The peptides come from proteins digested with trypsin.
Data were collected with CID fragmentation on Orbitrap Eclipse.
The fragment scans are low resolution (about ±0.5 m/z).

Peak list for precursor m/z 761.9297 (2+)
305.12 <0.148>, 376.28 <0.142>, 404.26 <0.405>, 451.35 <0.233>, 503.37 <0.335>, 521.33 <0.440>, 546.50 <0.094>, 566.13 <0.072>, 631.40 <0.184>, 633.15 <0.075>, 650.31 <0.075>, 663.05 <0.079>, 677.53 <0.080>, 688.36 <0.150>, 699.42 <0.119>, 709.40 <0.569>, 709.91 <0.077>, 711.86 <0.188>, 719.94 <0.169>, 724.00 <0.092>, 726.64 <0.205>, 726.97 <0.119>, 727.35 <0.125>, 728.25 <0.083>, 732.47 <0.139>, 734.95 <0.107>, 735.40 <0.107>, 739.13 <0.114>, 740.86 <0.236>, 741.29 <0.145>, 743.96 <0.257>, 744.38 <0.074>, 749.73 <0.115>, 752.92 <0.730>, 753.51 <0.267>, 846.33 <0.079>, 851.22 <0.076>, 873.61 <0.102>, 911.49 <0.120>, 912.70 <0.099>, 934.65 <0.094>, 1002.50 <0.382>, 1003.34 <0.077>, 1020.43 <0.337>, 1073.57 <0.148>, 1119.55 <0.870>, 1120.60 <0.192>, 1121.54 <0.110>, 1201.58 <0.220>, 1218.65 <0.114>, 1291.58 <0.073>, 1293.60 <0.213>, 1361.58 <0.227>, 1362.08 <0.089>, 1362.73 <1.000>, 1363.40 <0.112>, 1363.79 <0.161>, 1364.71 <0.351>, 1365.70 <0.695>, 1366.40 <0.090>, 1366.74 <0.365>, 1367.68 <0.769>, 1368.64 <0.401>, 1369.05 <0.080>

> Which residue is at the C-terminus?
Arginine, symbol R.

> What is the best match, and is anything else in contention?
[TMTpro]-VVQELEAQFR (confidence 0.99)

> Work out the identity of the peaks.
521.33  y4+
650.31  y5+
1020.43  y8+
1119.55  y9+
404.26  b1+
503.37  b2+
631.40  b3+
873.61  b5+
1002.50  b6+
1073.57  b7+
1201.58  b8+
305.12  y2-NH3+
633.15  y5-NH3+
376.28  a1+
732.47  a4+
752.92  prec-H2O++
1003.34  b6+ isotope
1120.60  y9+ isotope

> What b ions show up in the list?
b1, b2, b3, b5, b6, b7 and b8.

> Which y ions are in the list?
y4, y5, y8 and y9.